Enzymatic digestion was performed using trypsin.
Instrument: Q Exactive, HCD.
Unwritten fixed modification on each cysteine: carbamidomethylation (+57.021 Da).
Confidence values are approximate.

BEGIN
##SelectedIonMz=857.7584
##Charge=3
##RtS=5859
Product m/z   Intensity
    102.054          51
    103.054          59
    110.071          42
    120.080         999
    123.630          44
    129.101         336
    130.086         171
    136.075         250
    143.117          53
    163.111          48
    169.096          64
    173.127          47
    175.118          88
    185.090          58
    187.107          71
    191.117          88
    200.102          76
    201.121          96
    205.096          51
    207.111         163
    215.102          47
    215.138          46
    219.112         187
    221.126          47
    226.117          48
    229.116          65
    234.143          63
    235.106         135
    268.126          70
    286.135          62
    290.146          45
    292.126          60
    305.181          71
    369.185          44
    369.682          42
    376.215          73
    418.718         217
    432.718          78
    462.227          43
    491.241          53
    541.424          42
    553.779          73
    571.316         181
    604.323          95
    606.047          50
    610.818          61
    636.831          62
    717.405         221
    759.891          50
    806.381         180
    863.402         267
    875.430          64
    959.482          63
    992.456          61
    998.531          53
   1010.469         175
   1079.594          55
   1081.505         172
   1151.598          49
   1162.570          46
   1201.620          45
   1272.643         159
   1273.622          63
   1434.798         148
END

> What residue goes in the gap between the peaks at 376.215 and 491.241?
Measured gap 115.026 versus residue mass 115.027: a match to aspartate (D).

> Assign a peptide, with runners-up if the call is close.
VDLAQFRELEAFAAFGSDLDAASK 0.98

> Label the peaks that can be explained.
[(102.054, "imm(E)"), (120.080, "imm(F)"), (129.101, "y1-H2O"), (130.086, "y1-NH3"), (187.107, "a2"), (191.117, "internal AF-CO"), (200.102, "internal AQ"), (201.121, "internal DL-CO"), (205.096, "internal FG"), (215.102, "b2"), (219.112, "internal AF"), (229.116, "internal DL"), (234.143, "y2"), (290.146, "internal AFA"), (292.126, "internal FGS"), (305.181, "y3"), (376.215, "y4"), (491.241, "y5"), (604.323, "y6"), (636.831, "b11²⁺"), (806.381, "y8"), (863.402, "y9"), (959.482, "b8"), (992.456, "y10-H2O"), (1010.469, "y10"), (1081.505, "y11"), (1201.620, "b10"), (1272.643, "b11")]

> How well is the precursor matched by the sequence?
m/z (calc) = 857.7624; error = -4.6 ppm.